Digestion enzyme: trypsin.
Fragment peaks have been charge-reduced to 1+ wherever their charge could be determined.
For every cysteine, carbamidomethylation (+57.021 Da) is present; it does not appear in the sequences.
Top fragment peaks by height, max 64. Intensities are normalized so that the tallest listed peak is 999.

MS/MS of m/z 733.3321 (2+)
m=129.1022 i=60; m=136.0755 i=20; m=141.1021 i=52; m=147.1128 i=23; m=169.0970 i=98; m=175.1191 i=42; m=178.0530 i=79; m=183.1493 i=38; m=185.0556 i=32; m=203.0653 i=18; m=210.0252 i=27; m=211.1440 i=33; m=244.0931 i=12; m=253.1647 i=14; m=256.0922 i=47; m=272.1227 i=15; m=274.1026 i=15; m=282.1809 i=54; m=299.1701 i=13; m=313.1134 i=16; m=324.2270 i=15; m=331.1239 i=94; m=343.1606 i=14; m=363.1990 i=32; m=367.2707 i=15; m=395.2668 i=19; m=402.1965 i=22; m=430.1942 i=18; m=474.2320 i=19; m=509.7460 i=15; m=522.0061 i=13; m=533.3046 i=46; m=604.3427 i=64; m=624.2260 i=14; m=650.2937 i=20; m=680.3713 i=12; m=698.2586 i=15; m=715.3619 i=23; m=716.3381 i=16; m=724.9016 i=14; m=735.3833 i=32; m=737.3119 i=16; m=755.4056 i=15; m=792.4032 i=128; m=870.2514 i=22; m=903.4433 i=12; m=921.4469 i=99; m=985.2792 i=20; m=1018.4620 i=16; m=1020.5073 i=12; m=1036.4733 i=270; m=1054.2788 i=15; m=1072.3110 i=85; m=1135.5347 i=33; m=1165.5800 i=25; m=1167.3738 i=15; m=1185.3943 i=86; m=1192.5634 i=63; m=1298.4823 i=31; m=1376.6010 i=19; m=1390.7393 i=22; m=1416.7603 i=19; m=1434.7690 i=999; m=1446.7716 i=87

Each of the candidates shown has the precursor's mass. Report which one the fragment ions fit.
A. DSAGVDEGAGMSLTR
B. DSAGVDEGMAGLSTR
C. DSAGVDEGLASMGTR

Candidate B, DSAGVDEGMAGLSTR. Ion types: b and y; matched: 11 for A, 14 for B and 11 for C.

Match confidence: confident, 99%
Interpreted peaks: 175.1191 y1, 185.0556 b2-H2O, 203.0653 b2, 256.0922 b3-H2O, 272.1227 internal GVD, 274.1026 b3, 313.1134 b4-H2O, 331.1239 b4, 343.1606 internal AGVD, 363.1990 y3, 402.1965 a5, 430.1942 b5, 533.3046 y5, 604.3427 y6, 735.3833 y7, 792.4032 y8, 903.4433 y9-H2O, 921.4469 y9, 1018.4620 y10-H2O, 1036.4733 y10, 1135.5347 y11, 1192.5634 y12